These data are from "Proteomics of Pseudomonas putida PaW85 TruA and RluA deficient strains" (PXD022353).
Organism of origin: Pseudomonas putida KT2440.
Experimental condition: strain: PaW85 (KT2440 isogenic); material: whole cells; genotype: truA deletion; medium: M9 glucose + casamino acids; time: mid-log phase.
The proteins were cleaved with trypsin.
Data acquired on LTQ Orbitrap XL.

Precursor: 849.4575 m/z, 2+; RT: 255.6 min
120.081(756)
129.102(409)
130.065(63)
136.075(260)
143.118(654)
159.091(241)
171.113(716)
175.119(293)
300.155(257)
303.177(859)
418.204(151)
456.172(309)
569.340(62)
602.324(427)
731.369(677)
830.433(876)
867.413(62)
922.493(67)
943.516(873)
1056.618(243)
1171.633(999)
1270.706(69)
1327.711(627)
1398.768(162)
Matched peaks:
175.119: y1
303.177: y2
418.204: y3
602.324: y5
731.369: y6
830.433: y7
943.516: y8
1056.618: y9
1171.633: y10
1270.706: y11
1327.711: y12
1398.768: y13
171.113: b2
300.155: b3
143.118: a2
Potential peptides:
* GIEAGVDLLVEAIDQR (prob. 50%)
* GIEAGVDLLVEALDQR (prob. 50%)
These differ only by I and L, which have the same mass.
Precursor neutral mass: 1696.900 Da